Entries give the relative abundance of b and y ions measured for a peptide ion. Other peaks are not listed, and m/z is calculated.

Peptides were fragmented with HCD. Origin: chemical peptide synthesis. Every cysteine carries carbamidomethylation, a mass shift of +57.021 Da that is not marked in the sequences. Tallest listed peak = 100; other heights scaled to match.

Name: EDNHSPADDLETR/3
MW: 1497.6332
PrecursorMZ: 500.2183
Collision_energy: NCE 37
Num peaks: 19
175.1190 29 y1
245.0768 2 b2
259.6503 2 y4²⁺
276.1666 100 y2
292.1090 1 b5²⁺
405.2092 90 y3
458.7222 1 y8²⁺
496.1786 11 b4
518.2933 63 y4
583.2107 22 b5
633.3203 46 y5
680.2634 2 b6
748.3472 50 y6
751.3005 3 b7
819.3843 12 y7
866.3275 2 b8
916.4371 9 y8
981.3544 8 b9
1003.4691 3 y9

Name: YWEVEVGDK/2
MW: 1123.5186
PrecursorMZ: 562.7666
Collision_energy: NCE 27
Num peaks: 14
147.1128 2 y1
262.1397 2 y2
319.1612 9 y3
350.1499 36 b2
418.2296 10 y4
479.1925 8 b3
481.2349 7 y8²⁺
547.2722 11 y5
578.2609 1 b4
646.3406 27 y6
707.3035 1 b5
775.3832 100 y7
806.3719 1 b6
961.4625 22 y8

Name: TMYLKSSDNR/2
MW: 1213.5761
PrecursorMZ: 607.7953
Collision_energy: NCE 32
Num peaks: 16
175.1190 25 y1
233.0954 68 b2
289.1619 84 y2
353.6776 17 y6²⁺
396.1588 59 b3
410.2196 10 y7²⁺
491.2209 14 y4
491.7513 35 y8²⁺
509.2428 8 b4
557.2715 6 y9²⁺
578.2529 86 y5
706.3478 100 y6
724.3698 2 b6
819.4319 59 y7
926.4288 17 b8
982.4952 51 y8

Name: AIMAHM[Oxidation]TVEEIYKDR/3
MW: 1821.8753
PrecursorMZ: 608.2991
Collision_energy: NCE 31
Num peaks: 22
175.1190 53 y1
185.1284 59 b2
290.1459 7 y2
291.1557 11 y4²⁺
316.1689 8 b3
347.6978 25 y5²⁺
386.6777 5 b7²⁺
418.2408 33 y3
581.3042 100 y4
650.3161 10 y10²⁺
694.3882 36 y5
718.8456 47 y11²⁺
754.3641 29 y12²⁺
772.3480 20 b7
819.8843 53 y13²⁺
823.4308 53 y6
952.4734 53 y7
1000.4590 11 b9
1051.5419 8 y8
1129.5016 9 b10
1152.5895 20 y9
1299.6249 8 y10